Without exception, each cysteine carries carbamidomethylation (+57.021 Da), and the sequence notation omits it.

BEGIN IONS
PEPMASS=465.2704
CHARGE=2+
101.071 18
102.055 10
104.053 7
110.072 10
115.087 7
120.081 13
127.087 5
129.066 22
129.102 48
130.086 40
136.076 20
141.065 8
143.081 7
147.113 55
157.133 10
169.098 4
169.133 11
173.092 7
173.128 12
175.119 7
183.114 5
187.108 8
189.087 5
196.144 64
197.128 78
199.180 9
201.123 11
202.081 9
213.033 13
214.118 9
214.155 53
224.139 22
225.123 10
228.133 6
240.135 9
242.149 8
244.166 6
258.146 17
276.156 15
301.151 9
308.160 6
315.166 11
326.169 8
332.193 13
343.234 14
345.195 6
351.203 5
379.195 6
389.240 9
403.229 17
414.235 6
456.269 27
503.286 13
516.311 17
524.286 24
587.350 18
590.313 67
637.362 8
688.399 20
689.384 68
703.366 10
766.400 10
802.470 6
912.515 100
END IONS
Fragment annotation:
y1 +K 147.113
y3 +GQ 332.193
y4 +A 403.229
y5 +L 516.311
y6 +A 587.350
y7 +T 688.399
b2 +QL 242.149
b4 +TA 414.235
y1-H2O 129.102
y1-NH3 130.086
y2-NH3 258.146
y3-NH3 315.166
b2-H2O 224.139
b2-NH3 225.123
b3-NH3 326.169
b7-H2O 637.362
a1 101.071
a2 214.155
precursor-H2O++ 456.269
Candidate sequences:
1. QLTALAGQK: fairly high
Modified residues: none
Chemical formula: C40H72N12O13
Theoretical neutral mass: 928.5342 Da
Error: -8.5 ppm
Organism: Danio rerio
Precursor neutral mass: 928.526 Da
Order not fixed by the main ion series: Q1-L2, G7-Q8

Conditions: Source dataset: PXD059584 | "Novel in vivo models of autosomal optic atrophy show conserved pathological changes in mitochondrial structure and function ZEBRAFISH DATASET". Sample: Danio rerio. Experimental condition: material: larval heads. Proteins were digested with trypsin. Spectrometer: Q Exactive. Fragment peaks have been charge-reduced to 1+ wherever their charge could be determined.